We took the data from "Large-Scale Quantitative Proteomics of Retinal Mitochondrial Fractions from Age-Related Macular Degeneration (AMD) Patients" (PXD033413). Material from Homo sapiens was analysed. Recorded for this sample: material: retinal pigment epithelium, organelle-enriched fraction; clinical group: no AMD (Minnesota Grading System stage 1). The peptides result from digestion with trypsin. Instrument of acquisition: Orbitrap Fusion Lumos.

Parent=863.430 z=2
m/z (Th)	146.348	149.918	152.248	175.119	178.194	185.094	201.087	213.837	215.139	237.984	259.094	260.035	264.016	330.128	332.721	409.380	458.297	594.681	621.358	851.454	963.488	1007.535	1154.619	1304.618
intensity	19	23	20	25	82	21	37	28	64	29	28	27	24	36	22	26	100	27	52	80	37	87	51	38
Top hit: ELAEEFGVTEYPTLK
Estimated confidence: 90%
Runners-up: none in contention
PTMs: none
Chemical formula: C79H120N16O27
Monoisotopic mass: 1724.8509 Da
Intensity explained: 54%
Bond coverage: 5 of 14
From protein: Protein disulfide-isomerase A2 (PDIA2, Q13087)
Location: 107-121
Measured neutral mass: 1724.845 Da
Assignments: 201.087 is AE internal | 215.139 is a2 | 259.094 is EE internal | 330.128 is AEE internal | 458.297 is y4 | 621.358 is y5 | 851.454 is y7 | 1007.535 is y9 | 1154.619 is y10